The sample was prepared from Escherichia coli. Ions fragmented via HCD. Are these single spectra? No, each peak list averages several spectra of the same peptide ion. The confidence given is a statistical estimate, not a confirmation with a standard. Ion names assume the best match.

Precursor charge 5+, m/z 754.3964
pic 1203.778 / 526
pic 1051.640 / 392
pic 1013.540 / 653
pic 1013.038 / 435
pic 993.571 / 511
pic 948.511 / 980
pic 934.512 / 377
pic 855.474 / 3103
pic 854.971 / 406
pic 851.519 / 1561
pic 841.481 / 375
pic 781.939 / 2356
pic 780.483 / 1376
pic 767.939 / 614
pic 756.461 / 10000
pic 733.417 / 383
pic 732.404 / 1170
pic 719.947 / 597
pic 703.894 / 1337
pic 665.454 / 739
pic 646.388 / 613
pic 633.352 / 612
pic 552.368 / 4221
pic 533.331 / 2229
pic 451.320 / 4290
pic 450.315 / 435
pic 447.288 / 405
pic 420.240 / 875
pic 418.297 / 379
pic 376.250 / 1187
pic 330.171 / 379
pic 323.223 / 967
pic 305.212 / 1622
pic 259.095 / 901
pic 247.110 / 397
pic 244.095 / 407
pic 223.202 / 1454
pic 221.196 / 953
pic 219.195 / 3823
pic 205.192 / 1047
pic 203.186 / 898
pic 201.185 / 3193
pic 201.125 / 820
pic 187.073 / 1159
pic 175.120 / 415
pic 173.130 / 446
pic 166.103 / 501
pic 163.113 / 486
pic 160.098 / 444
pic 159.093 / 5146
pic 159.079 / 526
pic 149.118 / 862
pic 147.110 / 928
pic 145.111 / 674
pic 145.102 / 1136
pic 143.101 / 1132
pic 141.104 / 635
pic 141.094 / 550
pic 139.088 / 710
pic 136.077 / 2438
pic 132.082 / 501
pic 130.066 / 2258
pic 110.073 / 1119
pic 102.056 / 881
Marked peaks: 451.320 -> y_1 | 552.368 -> y_2 | 665.454 -> y_3 | 780.483 -> y_4 | 851.519 -> y_5 | 1051.640 -> y_7 | 376.250 -> b_1 | 447.288 -> b_2 | 633.352 -> b_4 | 533.331 -> b_5^2 | 646.388 -> b_7^2 | 854.971 -> b_11^2 | 244.095 -> int(GEG) | 330.171 -> int(DIT) | 102.056 -> Imm-E | 136.077 -> Imm-Y | 159.093 -> Imm-W | 305.212 -> cleaved tag | 160.098 -> Imm-W+i
Suggested sequence: (+304.21)-AAGEK(+304.21)PENGVFWESAGEGEYTVADITK(+304.21) [90%]
Mods: an iTRAQ 8-plex tag on the N-terminus, an iTRAQ 8-plex tag on K5 and an iTRAQ 8-plex tag on K27 | Chemical formula: C147[13C]21H259N40[15N]3O54 | Share of listed intensity explained: 35% | Bond coverage: 12 of 26 | Protein's organism: Escherichia coli | Order taken from the database: G3-E4, P6-E7, N8-F11, W12-Y20, T21-V22